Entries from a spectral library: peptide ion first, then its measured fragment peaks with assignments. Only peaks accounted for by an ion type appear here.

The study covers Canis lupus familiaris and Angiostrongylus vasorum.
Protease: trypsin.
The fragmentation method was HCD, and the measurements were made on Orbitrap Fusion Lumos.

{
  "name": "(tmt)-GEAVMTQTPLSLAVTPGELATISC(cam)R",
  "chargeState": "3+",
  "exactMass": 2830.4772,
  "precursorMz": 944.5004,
  "mass": [175.118, 230.169, 266.113, 272.159, 280.165, 284.123, 298.175, 318.122, 369.213, 397.207, 399.220, 405.155, 411.258, 422.180, 440.249, 468.243, 482.296, 535.265, 569.292, 636.312, 707.349, 820.432, 949.476, 1006.495, 1085.538, 1086.521, 1103.548, 1186.580, 1204.596, 1285.652, 1303.663, 1374.700, 1487.785, 1574.816, 1784.953],
  "abundance": [77, 150, 31, 39, 312, 138, 132, 27, 36, 94, 52, 29, 31, 76, 29, 32, 43, 37, 37, 65, 107, 198, 68, 134, 48, 44, 1000, 44, 378, 39, 353, 259, 49, 76, 51],
  "ion": ["y1", "intact tag", "internal PGE-H2O", "internal SLA", "internal PLS-H2O", "internal PGE", "internal PLS", "y2-NH3", "internal AVTP", "internal PGEL", "internal TPLS", "y3-NH3", "internal PLSL", "y3", "internal QTPL", "internal PGELA", "internal PLSLA", "y4", "internal PGELAT", "y5", "y6", "y7", "y8", "y9", "y10-H2O", "y10-NH3", "y10", "y11-H2O", "y11", "y12-H2O", "y12", "y13", "y14", "y15", "y17"]
}
Match probability: 0.95

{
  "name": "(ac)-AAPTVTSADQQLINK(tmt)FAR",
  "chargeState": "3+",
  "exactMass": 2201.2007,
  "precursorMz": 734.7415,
  "mass": [120.080, 175.118, 185.092, 230.169, 545.841, 673.905, 766.936, 810.455, 860.979, 910.516, 961.038, 1218.737, 1461.827],
  "abundance": [134, 345, 157, 1000, 120, 414, 211, 401, 611, 489, 239, 230, 157],
  "ion": ["imm F", "y1", "b2", "intact tag", "y7++", "y9++", "y11++", "y12++", "y13++", "y14++", "y15++", "y8", "y10"]
}
Match probability: 0.99